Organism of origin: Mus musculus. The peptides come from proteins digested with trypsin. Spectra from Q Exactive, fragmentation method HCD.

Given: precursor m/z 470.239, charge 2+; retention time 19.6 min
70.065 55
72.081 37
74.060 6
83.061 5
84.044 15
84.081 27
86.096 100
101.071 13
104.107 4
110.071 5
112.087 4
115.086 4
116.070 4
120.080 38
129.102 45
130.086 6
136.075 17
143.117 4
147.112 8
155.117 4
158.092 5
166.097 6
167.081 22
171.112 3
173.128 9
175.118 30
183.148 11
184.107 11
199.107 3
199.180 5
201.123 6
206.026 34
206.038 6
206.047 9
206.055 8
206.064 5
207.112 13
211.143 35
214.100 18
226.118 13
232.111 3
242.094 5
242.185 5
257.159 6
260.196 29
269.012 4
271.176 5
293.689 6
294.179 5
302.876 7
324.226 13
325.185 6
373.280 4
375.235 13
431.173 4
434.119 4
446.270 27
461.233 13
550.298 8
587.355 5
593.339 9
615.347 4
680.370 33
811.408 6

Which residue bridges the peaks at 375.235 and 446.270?
gap=71.035; residue=alanine (A); residue mass=71.037

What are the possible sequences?
QMSFASIR 99%

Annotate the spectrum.
84.044: Imm-Q-17; 86.096: Imm-L/I; 101.071: a1; 112.087: Imm-R-17; 120.080: Imm-F; 158.092: y1-17; 175.118: y1; 232.111: a2; 242.094: b2-18; 271.176: y2-17; 375.235: y3; 446.270: y4; 461.233: prec-18^2; 593.339: y5; 680.370: y6; 811.408: y7

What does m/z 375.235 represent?
That's y3 at m/z 375.235, in other words the last 3 residues (SIR), charge 1+.

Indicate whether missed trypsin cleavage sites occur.
None.

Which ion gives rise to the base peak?
That peak, m/z 86.096, is Imm-L/I: the immonium ion of leucine or isoleucine.